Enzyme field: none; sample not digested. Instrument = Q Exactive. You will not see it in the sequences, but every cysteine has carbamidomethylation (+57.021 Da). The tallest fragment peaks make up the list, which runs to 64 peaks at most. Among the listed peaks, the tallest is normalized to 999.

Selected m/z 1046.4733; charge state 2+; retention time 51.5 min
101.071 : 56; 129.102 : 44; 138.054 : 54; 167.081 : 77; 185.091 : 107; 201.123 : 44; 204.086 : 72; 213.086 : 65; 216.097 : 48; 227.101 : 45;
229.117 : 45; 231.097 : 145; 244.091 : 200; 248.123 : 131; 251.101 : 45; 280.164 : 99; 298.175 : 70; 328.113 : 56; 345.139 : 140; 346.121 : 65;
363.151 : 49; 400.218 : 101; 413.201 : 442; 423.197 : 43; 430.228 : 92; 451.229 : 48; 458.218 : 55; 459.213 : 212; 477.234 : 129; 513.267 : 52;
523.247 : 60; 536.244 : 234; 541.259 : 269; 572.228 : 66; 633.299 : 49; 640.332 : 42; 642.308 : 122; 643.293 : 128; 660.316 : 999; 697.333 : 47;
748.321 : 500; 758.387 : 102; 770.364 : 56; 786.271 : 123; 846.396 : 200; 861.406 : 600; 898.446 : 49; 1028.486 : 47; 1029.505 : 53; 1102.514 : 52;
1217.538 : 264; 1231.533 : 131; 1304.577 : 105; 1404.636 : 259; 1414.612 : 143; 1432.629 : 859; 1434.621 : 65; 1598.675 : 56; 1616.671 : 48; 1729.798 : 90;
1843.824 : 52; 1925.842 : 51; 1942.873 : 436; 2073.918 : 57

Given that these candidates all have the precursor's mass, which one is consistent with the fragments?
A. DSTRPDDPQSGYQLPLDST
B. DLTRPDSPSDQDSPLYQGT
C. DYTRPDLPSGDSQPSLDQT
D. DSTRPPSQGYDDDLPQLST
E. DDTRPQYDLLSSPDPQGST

DYTRPDLPSGDSQPSLDQT, candidate C.

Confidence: high
Peak labels:
101.071	immonium Q
167.081	int(PS-H2O)
185.091	int(PS)
201.123	int(SL)
213.086	int(PD)
216.097	int(SQ)
229.117	int(DL)
231.097	y2-NH3
244.091	int(DQ)
248.123	y2
251.101	a2
280.164	int(LPS-H2O)
298.175	int(LPS)
345.139	y3-H2O
346.121	y3-NH3
363.151	y3
413.201	int(DLPS)
458.218	y4-H2O
459.213	y4-NH3
523.247	b9²⁺
536.244	b4
541.259	int(PSLDQ)
572.228	int(PSGDSQ)
633.299	b5
642.308	y6-H2O
643.293	y6-NH3
660.316	y6
748.321	b6
770.364	y7-H2O
861.406	b7
1102.514	b10
1217.538	b11
1231.533	y12
1304.577	b12
1404.636	a13
1414.612	b13-H2O
1432.629	b13
1729.798	b16